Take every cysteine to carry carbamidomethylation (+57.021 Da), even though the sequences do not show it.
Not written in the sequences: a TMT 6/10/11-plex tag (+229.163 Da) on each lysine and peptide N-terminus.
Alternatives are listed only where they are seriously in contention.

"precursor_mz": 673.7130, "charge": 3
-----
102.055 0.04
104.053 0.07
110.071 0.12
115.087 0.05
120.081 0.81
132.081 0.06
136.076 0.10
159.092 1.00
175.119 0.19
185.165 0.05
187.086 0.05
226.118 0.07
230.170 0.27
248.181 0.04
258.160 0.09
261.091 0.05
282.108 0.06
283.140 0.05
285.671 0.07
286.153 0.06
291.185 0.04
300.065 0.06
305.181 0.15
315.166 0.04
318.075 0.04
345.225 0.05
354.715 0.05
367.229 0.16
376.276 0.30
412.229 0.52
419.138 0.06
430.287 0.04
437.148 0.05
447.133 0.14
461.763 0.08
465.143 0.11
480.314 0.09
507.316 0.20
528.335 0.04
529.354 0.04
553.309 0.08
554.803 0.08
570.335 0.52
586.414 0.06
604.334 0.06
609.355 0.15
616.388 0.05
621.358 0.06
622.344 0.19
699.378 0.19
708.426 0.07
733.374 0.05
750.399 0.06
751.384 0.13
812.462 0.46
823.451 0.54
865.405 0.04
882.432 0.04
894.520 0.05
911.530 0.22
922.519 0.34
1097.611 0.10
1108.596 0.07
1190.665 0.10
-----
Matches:
1. HLEVDVWVIEPQGIR, secure
Modifications: only the fixed ones; Molecular formula: C90[13C]4H148N23[15N]O25; Calculated mass: 2018.1152 Da; Bond coverage: 12 of 14; Precursor neutral mass: 2018.117 Da; Order taken from the database: P11-Q12, G13-I14
Annotated peaks: y1 at 175.119 | y3 at 345.225 | y5 at 570.335 | y5++ at 285.671 | y6 at 699.378 | y7 at 812.462 | y8 at 911.530 | y9 at 1097.611 | b1 at 367.229 | b2 at 480.314 | b3 at 609.355 | b3++ at 305.181 | b4 at 708.426 | b4++ at 354.715 | b5 at 823.451 | b5++ at 412.229 | b6 at 922.519 | b6++ at 461.763 | b7 at 1108.596 | b7++ at 554.803 | b8++ at 604.334 | y5-NH3 at 553.309 | a6 at 894.520 | internal PQ at 226.118 | internal VW-CO at 258.160 | internal PQG at 283.140 | internal VW at 286.153 | immonium E at 102.055 | immonium H at 110.071 | immonium W at 159.092 | whole tag at 230.170

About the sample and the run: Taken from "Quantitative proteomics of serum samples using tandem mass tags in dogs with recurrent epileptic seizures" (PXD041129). The analysed material came from Canis lupus. Recorded for this sample: material: serum. Proteolysis was carried out with trypsin. The peptides were measured on Q Exactive.